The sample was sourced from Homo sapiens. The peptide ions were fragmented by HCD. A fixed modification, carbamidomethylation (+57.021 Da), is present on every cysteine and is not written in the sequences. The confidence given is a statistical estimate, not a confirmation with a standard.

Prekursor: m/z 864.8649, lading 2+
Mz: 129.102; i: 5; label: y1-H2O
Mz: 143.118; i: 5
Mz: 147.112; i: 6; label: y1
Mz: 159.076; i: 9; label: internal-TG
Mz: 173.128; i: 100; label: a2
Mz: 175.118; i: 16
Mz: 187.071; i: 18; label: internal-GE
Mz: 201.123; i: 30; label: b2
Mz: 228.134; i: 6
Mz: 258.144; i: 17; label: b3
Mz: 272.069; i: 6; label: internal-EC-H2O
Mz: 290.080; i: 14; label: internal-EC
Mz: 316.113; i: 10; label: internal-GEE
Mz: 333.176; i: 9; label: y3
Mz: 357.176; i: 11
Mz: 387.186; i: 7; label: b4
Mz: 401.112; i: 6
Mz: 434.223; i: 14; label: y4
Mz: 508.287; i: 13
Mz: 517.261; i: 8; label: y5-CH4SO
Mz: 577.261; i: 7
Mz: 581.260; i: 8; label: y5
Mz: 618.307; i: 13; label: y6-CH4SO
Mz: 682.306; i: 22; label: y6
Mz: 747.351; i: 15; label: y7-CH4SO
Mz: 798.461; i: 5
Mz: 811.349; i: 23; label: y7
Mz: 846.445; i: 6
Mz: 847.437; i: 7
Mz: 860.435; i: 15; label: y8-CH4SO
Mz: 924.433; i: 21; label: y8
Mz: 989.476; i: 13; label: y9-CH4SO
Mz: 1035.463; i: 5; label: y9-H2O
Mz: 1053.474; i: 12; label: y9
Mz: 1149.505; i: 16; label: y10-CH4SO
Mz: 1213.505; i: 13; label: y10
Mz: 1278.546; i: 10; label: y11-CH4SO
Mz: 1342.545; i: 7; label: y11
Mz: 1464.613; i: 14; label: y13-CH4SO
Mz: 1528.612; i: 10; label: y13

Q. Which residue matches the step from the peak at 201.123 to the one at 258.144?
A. Observed difference: 57.021. Matching residue: glycine (G). Residue mass: 57.021.

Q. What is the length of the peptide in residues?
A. Length: 15 residues.

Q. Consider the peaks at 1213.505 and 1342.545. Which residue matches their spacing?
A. The interval measures 129.040 and matches glutamate (E), residue mass 129.043.

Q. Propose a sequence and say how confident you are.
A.
1. TVGEECELETM[Oxidation]TGEK, probability 99%

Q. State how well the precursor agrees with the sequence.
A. The theoretical m/z is 864.8688, which gives an error of -4.5 ppm.

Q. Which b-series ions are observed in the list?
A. b2, b3 and b4.

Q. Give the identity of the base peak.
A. The peak at m/z 173.128 is the ion a2, which here means the first 2 residues (TV), charge 1+, minus CO.

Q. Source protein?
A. Fatty acid-binding protein, liver (FABP1, P07148), residues 64 to 78.